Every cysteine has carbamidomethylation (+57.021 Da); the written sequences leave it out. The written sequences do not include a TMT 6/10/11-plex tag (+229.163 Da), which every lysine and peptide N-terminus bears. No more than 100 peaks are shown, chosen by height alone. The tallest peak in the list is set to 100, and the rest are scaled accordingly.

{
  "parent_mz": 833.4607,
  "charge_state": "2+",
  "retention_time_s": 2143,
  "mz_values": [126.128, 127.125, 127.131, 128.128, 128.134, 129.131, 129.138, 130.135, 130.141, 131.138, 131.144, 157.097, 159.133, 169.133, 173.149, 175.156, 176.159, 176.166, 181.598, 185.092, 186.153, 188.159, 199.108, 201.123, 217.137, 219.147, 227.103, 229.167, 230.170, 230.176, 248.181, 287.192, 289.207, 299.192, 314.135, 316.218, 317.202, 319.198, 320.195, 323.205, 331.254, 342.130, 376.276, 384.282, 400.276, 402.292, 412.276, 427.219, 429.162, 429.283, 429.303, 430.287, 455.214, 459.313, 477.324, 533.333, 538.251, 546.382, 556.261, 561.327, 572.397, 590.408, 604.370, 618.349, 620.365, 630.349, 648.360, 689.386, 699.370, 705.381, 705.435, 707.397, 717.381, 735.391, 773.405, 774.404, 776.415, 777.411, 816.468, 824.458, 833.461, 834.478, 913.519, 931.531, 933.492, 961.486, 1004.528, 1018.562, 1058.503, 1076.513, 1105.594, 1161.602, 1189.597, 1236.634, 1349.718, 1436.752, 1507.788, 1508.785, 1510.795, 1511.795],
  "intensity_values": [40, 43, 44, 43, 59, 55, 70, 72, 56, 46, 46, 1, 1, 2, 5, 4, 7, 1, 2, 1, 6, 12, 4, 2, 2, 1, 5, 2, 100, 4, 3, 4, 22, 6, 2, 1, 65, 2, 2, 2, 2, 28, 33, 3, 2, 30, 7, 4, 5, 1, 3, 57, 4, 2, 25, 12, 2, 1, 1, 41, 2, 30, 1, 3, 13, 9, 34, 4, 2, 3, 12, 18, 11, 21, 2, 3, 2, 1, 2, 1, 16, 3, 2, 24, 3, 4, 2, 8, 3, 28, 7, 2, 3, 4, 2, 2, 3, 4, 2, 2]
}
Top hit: SLMSSPEDLTK (99%)
Chemical formula: C66[13C]8H126N14[15N]2O24S
Theoretical neutral mass: 1664.9061 Da
Mass error: +0.5 ppm
Order not shown by the fragments: P6-E7
Fragment annotation: 126.128 is tag reporter | 127.125 is tag reporter | 127.131 is tag reporter | 128.128 is tag reporter | 128.134 is tag reporter | 129.131 is tag reporter | 129.138 is tag reporter | 130.135 is tag reporter | 130.141 is tag reporter | 131.138 is tag reporter | 131.144 is tag reporter | 157.097 is int. SP-CO | 185.092 is int. SP | 199.108 is int. PE-CO | 227.103 is int. PE | 230.170 is tag ion | 289.207 is a_1 | 314.135 is int. SPE | 317.202 is b_1 | 342.130 is int. PED | 376.276 is y_1 | 402.292 is a_2 | 412.276 is b_2-H2O | 429.162 is int. SPED | 430.287 is b_2 | 455.214 is int. PEDL | 459.313 is y_2-H2O | 477.324 is y_2 | 533.333 is a_3 | 556.261 is int. PEDLT | 561.327 is b_3 | 572.397 is y_3-H2O | 590.408 is y_3 | 620.365 is a_4 | 630.349 is b_4-H2O | 648.360 is b_4 | 705.435 is y_4 | 707.397 is a_5 | 717.381 is b_5-H2O | 735.391 is b_5 | 816.468 is y_5-H2O | 824.458 is precursor-H2O^2+ | 833.461 is precursor^2+ | 913.519 is y_6-H2O | 931.531 is y_6 | 933.492 is a_7 | 961.486 is b_7 | 1018.562 is y_7 | 1058.503 is b_8-H2O | 1076.513 is b_8 | 1105.594 is y_8 | 1161.602 is a_9 | 1189.597 is b_9 | 1236.634 is y_9 | 1349.718 is y_10

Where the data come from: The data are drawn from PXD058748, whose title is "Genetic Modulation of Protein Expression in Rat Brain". The sample material stems from Rattus norvegicus. The peptides result from digestion with trypsin. Spectra were recorded on Orbitrap Fusion using HCD fragmentation.